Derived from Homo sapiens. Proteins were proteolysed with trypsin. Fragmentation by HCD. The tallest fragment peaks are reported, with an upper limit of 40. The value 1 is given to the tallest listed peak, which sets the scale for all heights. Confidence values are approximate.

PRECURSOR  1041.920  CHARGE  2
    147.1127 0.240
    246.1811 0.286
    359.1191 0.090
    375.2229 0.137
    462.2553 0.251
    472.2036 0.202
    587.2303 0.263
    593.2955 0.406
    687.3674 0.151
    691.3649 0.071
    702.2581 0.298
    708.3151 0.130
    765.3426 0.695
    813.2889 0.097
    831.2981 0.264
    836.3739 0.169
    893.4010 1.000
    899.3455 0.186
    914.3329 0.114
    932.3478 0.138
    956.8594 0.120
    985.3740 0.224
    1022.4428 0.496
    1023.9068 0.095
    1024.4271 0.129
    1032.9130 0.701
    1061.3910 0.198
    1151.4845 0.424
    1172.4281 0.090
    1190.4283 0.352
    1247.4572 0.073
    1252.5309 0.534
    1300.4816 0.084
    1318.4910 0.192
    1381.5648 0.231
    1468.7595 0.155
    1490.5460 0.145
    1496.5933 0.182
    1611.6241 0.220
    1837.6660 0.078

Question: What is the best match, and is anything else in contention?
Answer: IGDGEDDETEEGAGDMSQ[Deamidated]VK
Probability: 99%

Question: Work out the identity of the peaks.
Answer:
| m/z | ion |
|---|---|
| 147.1127 | y(1) |
| 246.1811 | y(2) |
| 359.1191 | int(GDGE) |
| 375.2229 | y(3) |
| 462.2553 | y(4) |
| 472.2036 | b(5) |
| 587.2303 | b(6) |
| 593.2955 | y(5) |
| 702.2581 | b(7) |
| 708.3151 | y(6) |
| 765.3426 | y(7) |
| 813.2889 | b(8)-H2O |
| 831.2981 | b(8) |
| 836.3739 | y(8) |
| 893.4010 | y(9) |
| 899.3455 | y(17)^2 |
| 914.3329 | b(9)-H2O |
| 932.3478 | b(9) |
| 956.8594 | y(18)^2 |
| 985.3740 | y(19)^2 |
| 1022.4428 | y(10) |
| 1032.9130 | precursor-H2O^2 |
| 1061.3910 | b(10) |
| 1151.4845 | y(11) |
| 1172.4281 | b(11)-H2O |
| 1190.4283 | b(11) |
| 1247.4572 | b(12) |
| 1252.5309 | y(12) |
| 1300.4816 | b(13)-H2O |
| 1318.4910 | b(13) |
| 1381.5648 | y(13) |
| 1490.5460 | b(15) |
| 1496.5933 | y(14) |
| 1611.6241 | y(15) |
| 1837.6660 | b(18) |

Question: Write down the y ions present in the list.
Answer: y1, y2, y3, y4, y5, y6, y7, y8, y9, y10, y11, y12, y13, y14, y15, y17, y18 and y19.

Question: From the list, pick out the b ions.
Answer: b5, b6, b7, b8, b9, b10, b11, b12, b13, b15 and b18.

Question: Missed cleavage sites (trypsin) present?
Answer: None present.